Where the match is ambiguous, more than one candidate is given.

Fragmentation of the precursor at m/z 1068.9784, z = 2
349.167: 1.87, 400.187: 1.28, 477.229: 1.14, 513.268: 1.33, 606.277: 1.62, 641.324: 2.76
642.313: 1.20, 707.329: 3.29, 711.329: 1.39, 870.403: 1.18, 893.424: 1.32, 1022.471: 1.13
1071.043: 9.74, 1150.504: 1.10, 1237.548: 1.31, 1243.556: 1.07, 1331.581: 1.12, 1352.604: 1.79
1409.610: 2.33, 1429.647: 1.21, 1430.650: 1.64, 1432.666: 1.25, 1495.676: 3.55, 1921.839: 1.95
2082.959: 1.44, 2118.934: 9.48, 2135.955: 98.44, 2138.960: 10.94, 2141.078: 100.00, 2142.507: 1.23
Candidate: VDNALQSGN[+0.9840]SQESVTEQDSK
Reliability: 80%
Runners-up: VDNALQ[+0.9840]SGNSQESVTEQDSK (prob. 5%)
Positional isomers that this scan does not fully resolve.
Peak labels, taking the likeliest candidate:
349.167	y3
400.187	b4
477.229	y4
513.268	b5
606.277	y5
641.324	b6
707.329	y6
711.329	b7-NH3
893.424	y8
1022.471	y9
1150.504	y10
1237.548	y11
1331.581	b13
1352.604	y12
1409.610	y13
1430.650	b14

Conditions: Sample organism: Homo sapiens. The digest was prepared with trypsin. The data come from maXis.